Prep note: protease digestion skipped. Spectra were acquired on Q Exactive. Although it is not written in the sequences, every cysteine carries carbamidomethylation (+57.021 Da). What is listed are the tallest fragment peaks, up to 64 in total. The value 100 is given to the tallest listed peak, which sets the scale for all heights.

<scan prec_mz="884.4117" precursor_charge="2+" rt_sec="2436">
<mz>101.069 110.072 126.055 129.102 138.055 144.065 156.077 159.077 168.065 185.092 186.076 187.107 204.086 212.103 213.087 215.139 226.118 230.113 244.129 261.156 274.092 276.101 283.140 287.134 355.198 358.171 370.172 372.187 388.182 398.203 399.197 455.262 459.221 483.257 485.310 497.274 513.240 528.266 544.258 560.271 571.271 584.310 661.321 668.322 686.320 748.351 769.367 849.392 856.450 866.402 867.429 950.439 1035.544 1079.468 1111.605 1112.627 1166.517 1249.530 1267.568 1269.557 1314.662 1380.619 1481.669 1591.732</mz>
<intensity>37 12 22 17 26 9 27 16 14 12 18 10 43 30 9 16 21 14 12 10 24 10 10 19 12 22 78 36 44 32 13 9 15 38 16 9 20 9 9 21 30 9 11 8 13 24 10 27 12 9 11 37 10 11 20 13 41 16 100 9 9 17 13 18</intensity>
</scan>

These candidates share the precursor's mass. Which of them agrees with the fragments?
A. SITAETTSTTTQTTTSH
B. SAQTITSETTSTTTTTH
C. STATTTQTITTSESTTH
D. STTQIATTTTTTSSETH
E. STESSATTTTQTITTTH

B
The matched b and y ions number 1 for A, 15 for B, 2 for C, 2 for D and 3 for E.

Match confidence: 0.99
Annotation:
110.07: H immonium
156.08: y1
159.08: b2
212.10: internal-QT-H2O
215.14: internal-TI
230.11: internal-QT
287.13: b3
358.17: y3
370.17: b4-H2O
388.18: b4
459.22: y4
483.26: b5-H2O
560.27: y5
584.31: b6-H2O
661.32: y6
748.35: y7
849.39: y8
950.44: y9
1079.47: y10
1166.52: y11
1249.53: y12-H2O
1267.57: y12
1481.67: y14
1591.73: y15-H2O